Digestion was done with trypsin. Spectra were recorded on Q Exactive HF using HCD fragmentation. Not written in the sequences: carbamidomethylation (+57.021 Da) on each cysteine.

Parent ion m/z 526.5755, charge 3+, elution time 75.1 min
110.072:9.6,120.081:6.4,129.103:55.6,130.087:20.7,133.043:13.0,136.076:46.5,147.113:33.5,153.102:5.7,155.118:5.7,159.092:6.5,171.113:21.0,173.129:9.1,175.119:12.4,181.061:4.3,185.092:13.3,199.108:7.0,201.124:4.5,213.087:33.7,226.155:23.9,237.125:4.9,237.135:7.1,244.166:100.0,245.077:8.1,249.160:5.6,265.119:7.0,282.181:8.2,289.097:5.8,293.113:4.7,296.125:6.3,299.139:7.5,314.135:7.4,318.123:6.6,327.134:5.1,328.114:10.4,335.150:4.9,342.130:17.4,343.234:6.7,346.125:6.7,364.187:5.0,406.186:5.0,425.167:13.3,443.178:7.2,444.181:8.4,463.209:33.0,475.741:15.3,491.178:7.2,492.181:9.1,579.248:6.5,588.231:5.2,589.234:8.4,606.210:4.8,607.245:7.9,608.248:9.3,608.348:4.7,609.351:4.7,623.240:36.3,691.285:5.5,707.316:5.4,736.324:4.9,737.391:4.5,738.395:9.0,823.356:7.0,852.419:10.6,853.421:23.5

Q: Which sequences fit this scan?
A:
1) VSLYYESLCGACR - very strong, 99%

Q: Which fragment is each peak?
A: 133.043 = immonium C(cam); 136.076 = immonium Y; 175.119 = y1; 282.181 = b3-H2O; 289.097 = CGA internal; 318.123 = y2-NH3; 335.150 = y2; 364.187 = SLY internal; 406.186 = y3; 463.209 = y4; 606.210 = y5-NH3; 623.240 = y5; 736.324 = y6; 823.356 = y7

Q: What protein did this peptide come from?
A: Gamma-interferon-inducible lysosomal thiol reductase (Ifi30, Q9ESY9), residues 61 to 73.

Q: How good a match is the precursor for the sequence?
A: Theory gives m/z 526.5744; the error is then +2.1 ppm.

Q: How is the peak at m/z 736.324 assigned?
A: m/z 736.324 corresponds to y6, i.e. the last 6 residues (LCGACR), charge 1+.

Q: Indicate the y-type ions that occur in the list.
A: y1, y2, y3, y4, y5, y6 and y7.